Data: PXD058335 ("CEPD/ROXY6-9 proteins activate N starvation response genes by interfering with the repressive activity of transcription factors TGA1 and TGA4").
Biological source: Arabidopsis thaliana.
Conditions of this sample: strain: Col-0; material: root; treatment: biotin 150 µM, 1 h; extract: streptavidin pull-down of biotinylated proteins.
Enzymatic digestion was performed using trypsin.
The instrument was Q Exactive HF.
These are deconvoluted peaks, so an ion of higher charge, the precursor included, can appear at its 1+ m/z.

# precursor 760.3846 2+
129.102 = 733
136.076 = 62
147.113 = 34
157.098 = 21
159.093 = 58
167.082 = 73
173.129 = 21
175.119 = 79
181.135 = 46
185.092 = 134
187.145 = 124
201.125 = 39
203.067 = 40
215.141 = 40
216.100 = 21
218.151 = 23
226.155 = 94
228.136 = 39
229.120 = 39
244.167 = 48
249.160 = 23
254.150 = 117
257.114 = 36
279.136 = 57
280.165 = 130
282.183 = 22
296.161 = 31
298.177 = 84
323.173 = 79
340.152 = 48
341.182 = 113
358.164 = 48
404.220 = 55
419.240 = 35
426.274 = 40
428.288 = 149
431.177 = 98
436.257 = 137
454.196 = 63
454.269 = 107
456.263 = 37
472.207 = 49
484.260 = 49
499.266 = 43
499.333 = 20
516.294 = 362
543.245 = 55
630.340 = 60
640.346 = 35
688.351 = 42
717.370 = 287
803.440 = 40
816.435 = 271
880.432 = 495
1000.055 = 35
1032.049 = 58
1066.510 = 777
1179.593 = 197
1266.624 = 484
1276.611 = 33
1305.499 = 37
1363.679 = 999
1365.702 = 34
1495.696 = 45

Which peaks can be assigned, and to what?
a1 at 129.102, immonium Y at 136.076, b1 at 157.098, immonium W at 159.093, int PS-H2O at 167.082, int SI-CO at 173.129, y1 at 175.119, int PS at 185.092, int SI at 201.125, a2 at 226.155, b2 at 254.150, int PSI-H2O at 280.165, int PSI at 298.177, b3-H2O at 323.173, b3 at 341.182, y3 at 419.240, a4 at 426.274, b4-H2O at 436.257, b4 at 454.269, y4-NH3 at 499.266, y4 at 516.294, y5 at 630.340, b5 at 640.346, y6 at 717.370, y7 at 880.432, y8 at 1066.510, y9 at 1179.593, y10 at 1266.624, y11 at 1363.679

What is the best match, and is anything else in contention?
(+57.02)-VPSIWYSNPPFR
Chance of being right: 85%

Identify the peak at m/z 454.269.
m/z 454.269 corresponds to b4, i.e. the first 4 residues (VPSI), charge 1+.

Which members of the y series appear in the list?
y1, y3, y4, y5, y6, y7, y8, y9, y10 and y11.